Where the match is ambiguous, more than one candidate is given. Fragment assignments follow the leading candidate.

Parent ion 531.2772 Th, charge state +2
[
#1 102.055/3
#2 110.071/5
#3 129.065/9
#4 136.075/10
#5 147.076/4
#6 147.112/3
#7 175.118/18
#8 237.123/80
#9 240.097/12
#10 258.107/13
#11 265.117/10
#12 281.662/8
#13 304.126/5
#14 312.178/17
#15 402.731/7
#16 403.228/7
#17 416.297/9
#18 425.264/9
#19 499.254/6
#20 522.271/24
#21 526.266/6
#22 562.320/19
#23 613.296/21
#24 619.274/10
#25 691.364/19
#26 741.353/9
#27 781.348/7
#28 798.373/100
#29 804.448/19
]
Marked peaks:
  522.271 p-H2O++
  804.448 y6
  691.364 y5
  562.320 y4
  175.118 y1
  312.178 y2
  258.107 b2
  240.097 b2-H2O
  619.274 b5-H2O
  425.264 y3
  281.662 y4++
  402.731 y6++
  110.071 Imm-H
  102.055 a1
Best match: EQIEHLHR
Est. probability: 99%
Not ruled out: none found
Modifications: none
Monoisotopic mass: 1060.5414 Da
Error: -1.5 ppm
Explained intensity: 39%
Cleavages seen: 6 of 7
Source protein: Nesprin-2 (SYNE2, Q8WXH0)
Location: 5889-5896
Observed mass: 1060.540 Da
Stretches of unproven order: E1-Q2

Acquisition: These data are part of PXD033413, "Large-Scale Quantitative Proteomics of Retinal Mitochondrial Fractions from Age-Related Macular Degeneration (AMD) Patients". The sample analysed here came from Homo sapiens. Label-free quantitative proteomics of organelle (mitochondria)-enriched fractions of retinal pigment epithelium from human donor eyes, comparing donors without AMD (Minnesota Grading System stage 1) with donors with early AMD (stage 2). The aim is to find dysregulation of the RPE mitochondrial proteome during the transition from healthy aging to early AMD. Sample details: material: retinal pigment epithelium, organelle-enriched fraction; clinical group: early AMD (Minnesota Grading System stage 2). The protease used was trypsin. The instrument was Orbitrap Fusion Lumos.